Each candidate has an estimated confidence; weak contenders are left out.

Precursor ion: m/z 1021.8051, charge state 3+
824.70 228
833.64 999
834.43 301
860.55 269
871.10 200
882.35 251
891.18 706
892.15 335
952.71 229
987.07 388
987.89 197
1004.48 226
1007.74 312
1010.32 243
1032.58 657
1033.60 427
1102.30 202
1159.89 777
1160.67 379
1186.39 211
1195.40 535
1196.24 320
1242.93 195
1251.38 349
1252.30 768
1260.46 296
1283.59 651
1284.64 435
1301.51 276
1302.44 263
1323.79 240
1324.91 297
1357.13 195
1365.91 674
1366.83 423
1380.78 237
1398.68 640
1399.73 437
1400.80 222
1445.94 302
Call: FWEVIADEHGVDPTGSYQGDSDLQLER
Certainty: high, 99%
Runners-up: none
Calculated mass: 3062.3894 Da; Matched intensity: 61%; Measured neutral mass: 3062.393 Da
Peak assignments: 860.55 y7 | 1032.58 y9 +GD | 1160.67 y10 +Q | 1323.79 y11 +Y | 833.64 y15^2+ | 891.18 y16^2+ +D | 1102.30 y20^2+ | 1159.89 y21^2+ +D | 1195.40 y22^2+ +A | 1301.51 y24^2+ +VI | 1365.91 y25^2+ +E | 1283.59 b11 | 1398.68 b12 +D | 871.10 b16^2+ | 952.71 b17^2+ +Y | 1260.46 b23^2+ | 1380.78 b25^2+ or b12-H2O | 1033.60 y9 iso1 | 1284.64 b11 iso1 | 1399.73 b12 iso1

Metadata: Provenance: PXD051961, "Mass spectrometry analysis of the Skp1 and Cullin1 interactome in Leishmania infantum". The sample analysed here came from Leishmania infantum. The sample: material: promastigote cells; genotype: parental Cas9 T7 (untagged control); treatment: anti-myc pull-down, no bait (control); extract: anti-myc immunoprecipitate, on-bead tryptic digest. Peptides were generated by digestion with trypsin. Spectra were acquired by CID fragmentation; the instrument was LTQ Orbitrap Velos. The fragment scans are low resolution (about ±0.5 m/z).